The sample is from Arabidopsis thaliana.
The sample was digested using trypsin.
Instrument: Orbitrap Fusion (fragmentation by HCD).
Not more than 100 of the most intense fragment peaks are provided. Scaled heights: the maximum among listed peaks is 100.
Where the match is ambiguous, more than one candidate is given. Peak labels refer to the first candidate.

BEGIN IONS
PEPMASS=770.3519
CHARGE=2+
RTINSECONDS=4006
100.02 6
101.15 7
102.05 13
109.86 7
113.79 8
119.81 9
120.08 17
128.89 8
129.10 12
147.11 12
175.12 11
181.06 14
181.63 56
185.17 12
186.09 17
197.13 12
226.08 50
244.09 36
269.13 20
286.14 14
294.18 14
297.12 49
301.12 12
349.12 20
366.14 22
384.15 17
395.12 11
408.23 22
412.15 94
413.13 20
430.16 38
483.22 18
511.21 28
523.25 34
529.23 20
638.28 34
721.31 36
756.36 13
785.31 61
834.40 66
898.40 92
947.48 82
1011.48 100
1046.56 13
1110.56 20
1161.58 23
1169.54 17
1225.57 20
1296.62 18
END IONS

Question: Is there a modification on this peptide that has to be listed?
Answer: Yes; oxidation on M8.

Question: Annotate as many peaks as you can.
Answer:
147.11,y1 +K
294.18,y2 +F
408.23,y3 +N
523.25,y4 +D
638.28,y5 +D
785.31,y6 +M[Oxidation]
898.40,y7 +I
1011.48,y8 +I
1110.56,y9 +V
1225.57,y10 +D
1296.62,y11 +A
244.09,b2 +EN
430.16,b4 +AD
529.23,b5 +V
129.10,y1-H2O
721.31,y6-CH4SO
384.15,y6-H2O++
834.40,y7-CH4SO
947.48,y8-CH4SO
1046.56,y9-CH4SO
1161.58,y10-CH4SO
226.08,b2-H2O
297.12,b3-H2O
412.15,b4-H2O
413.13,b4-NH3
511.21,b5-H2O
102.05,a1
186.09,int NA
286.14,int ADV
301.12,int NAD
120.08,immonium F

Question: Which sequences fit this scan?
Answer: ENADVIIM[Oxidation]DDNFK (confidence 99%)

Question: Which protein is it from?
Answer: Calcium-transporting ATPase 4, plasma membrane-type (ACA4, O22218), residues 776 to 788 (shared; other genes: 3).

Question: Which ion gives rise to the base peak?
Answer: m/z 1011.48 = y8; the last 8 residues (IIMDDNFK), charge 1+.

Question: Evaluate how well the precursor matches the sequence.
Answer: The m/z calculates to 770.3534, so the error is -2.0 ppm.